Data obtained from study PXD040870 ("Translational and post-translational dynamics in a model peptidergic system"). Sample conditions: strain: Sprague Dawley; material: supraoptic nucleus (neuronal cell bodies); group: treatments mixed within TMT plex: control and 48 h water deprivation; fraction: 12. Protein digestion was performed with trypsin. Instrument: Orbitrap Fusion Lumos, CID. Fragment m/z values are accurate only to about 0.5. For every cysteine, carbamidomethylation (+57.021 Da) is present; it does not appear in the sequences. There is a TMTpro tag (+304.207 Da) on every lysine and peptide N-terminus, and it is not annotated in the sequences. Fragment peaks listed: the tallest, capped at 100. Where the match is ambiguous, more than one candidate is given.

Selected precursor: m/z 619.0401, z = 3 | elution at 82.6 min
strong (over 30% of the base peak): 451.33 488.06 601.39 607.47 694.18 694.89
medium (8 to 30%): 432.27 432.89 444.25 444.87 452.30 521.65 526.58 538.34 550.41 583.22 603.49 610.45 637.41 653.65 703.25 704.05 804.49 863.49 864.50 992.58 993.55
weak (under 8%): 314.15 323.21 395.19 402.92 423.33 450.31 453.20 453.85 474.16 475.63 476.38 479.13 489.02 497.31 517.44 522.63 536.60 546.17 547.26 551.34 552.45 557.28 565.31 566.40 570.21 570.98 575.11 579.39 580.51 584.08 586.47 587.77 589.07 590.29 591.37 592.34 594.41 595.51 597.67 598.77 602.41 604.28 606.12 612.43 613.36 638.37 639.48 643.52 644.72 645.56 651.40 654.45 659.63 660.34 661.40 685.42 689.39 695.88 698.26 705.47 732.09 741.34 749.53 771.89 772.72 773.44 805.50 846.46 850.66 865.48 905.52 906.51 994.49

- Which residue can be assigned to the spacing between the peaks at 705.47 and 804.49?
  A difference of 99.02 is observed; it matches valine (V), residue mass 99.07.

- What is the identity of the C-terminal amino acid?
  K, lysine.

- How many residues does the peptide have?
  Peptide length = 12 residues.

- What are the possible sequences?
  TSVIVTSPESVK
Assignment confidence: confident
Close rivals: n/a

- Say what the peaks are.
  694.18 (b(11)-H2O++), 451.33 (y(1)), 488.06 (b(7)-H2O++), 432.27 (y(5)++), 863.49 (y(5)), 452.30 (y(1) isotope), 992.58 (b(7)), 703.25 (b(11)++), 993.55 (b(7) isotope), 550.41 (y(2)), 653.65 (b(10)++), 804.49 (b(5)), 526.58 (y(7)++), 637.41 (y(3)), 444.25 (b(6)-H2O++), 905.52 (b(6)), 705.47 (b(4)), 551.34 (y(2) isotope), 805.50 (b(5) isotope), 638.37 (y(3) isotope), 906.51 (b(6) isotope)

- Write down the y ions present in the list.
  y1, y2, y3, y5 and y7.

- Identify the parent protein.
  Cytochrome P450, family 46, subfamily a, polypeptide 1 (Cyp46a1, A0ABK0LFA2), residues 83 to 94.